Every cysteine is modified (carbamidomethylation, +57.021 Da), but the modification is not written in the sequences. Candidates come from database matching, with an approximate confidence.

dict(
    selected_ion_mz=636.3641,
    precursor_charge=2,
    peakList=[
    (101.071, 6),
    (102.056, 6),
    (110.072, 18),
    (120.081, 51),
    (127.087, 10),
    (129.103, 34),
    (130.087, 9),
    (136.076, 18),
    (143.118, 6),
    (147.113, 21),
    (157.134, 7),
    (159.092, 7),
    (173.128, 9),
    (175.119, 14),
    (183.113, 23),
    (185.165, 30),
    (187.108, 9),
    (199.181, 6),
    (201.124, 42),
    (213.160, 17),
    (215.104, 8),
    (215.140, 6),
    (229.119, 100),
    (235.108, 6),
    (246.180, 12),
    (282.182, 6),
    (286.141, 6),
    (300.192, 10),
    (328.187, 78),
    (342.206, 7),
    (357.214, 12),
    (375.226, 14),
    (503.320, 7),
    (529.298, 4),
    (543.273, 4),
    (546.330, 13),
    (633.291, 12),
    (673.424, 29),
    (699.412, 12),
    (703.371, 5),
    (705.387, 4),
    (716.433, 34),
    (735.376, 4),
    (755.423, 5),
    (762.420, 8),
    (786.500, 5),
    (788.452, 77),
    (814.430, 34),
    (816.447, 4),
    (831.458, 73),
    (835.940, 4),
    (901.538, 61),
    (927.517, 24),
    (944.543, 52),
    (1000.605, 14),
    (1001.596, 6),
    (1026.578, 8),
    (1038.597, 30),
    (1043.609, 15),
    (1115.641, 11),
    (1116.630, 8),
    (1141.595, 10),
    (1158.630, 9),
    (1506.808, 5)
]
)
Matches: {"LDVLDGLK(carb)EVK": "90%"}
Mods: carbamylation on K8 | Calculated mass: 1270.7133 Da | Precursor mass error: +0.3 ppm | Matched intensity: 57% | Bonds covered: 9 of 10 | From protein: Adenylosuccinate synthetase (purA, A0A144JD77) | Residues: 347-357 | Precursor neutral mass: 1270.714 Da
Fragment assignments: 229.12 b2 | 328.19 b3 | 831.46 y7 | 944.54 y8 | 201.12 a2 | 716.43 y6 | 129.10 y1-H2O | 814.43 y7-NH3 | 185.17 internal VL-CO | 927.52 y8-NH3 | 147.11 y1 | 213.16 internal VL | 1043.61 y9 | 375.23 y3 | 546.33 y4 | 699.41 y6-NH3 | 246.18 y2 | 357.21 y3-H2O | 300.19 a3 | 130.09 y1-NH3 | 1158.63 y10 | 187.11 internal DV-CO | 215.10 internal DV | 1026.58 y9-NH3 | 102.06 E immonium | 286.14 internal LDG | 529.30 y4-NH3

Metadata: Taxonomy: Enterobacter cloacae. Recorded for this sample: strain: ATCC 23355; material: cell lysate; extract: streptavidin enrichment of click-labelled proteins. The proteins underwent trypsin digestion. Spectra from Q Exactive Plus. Fragments with a clear isotope pattern were recalculated as singly charged ions.